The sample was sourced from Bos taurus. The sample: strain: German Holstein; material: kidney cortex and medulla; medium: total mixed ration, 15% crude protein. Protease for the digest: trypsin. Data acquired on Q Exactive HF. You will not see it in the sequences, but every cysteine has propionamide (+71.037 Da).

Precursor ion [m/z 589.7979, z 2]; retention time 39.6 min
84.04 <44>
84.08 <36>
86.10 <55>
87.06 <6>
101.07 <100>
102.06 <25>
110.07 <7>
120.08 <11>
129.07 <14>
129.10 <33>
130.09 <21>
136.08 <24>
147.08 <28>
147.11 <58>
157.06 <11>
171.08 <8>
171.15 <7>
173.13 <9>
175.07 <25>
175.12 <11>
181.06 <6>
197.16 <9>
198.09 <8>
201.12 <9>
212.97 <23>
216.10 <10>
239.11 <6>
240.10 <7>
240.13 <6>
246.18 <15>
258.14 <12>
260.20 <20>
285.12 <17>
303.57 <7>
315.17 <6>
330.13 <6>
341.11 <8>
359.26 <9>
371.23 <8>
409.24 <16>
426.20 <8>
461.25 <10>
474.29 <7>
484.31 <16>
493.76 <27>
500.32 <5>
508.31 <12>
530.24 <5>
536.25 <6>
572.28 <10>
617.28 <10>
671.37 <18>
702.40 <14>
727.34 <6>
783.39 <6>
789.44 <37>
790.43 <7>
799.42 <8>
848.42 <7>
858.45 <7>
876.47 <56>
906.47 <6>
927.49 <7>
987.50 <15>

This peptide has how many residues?
Residues: 11.

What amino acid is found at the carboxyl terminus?
It is lysine (K).

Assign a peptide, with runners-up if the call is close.
SSQSSLDDVIK
Probability: 0.99

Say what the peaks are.
immonium Q	101.07
y1	147.11
y8	876.47
immonium L/I	86.10
immonium Q-NH3	84.04
y7	789.44
immonium K-NH3	84.08
y1-H2O	129.10
a2	147.08
y9-H2O^2+	493.76
b2	175.07
y1-NH3	130.09
y2	260.20
b3-H2O	285.12
y9-NH3	987.50
y6	702.40
b2-H2O	157.06
y3	359.26
y4	474.29
y8-H2O	858.45
int. DDV	330.13

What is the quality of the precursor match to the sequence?
Calculated m/z 589.7986 implies an error of -1.2 ppm.

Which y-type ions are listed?
y1, y2, y3, y4, y6, y7 and y8.

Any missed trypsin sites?
Missed cleavages: none.